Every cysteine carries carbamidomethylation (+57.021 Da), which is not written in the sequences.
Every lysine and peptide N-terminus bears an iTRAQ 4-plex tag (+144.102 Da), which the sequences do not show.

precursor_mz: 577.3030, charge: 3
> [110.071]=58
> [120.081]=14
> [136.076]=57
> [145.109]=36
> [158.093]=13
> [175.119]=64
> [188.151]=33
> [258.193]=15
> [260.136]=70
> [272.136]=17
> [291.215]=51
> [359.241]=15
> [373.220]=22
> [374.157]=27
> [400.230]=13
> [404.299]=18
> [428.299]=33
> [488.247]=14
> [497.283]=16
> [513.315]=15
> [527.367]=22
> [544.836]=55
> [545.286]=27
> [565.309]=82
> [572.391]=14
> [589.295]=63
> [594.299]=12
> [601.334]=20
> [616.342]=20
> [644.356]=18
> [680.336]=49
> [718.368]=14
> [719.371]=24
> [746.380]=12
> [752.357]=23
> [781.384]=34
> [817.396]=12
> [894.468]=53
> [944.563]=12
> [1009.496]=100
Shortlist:
1. EVVELAQHYENVR	probable, 90%
Chemical formula: C73[13C]3H120N21[15N]O24 | Theoretical neutral mass: 1728.8917 Da | Mass error: -2.6 ppm | Backbone bonds with an ion: 5 of 12 | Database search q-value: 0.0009 | Neutral mass: 1728.887 Da
Assignments: y1+ at 175.119, imm. H at 110.071, imm. Y at 136.076, y5+ at 680.336, whole tag at 145.109, b2+ at 373.220, b4+ at 601.334, y1-NH3+ at 158.093, y6+ at 817.396

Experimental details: Origin (species): Mus musculus. Sample details: material: sperm; itraq mix: Cmtm4 knockout and wild type. Protein digestion was performed with trypsin. Mass spectrometer used: Q Exactive.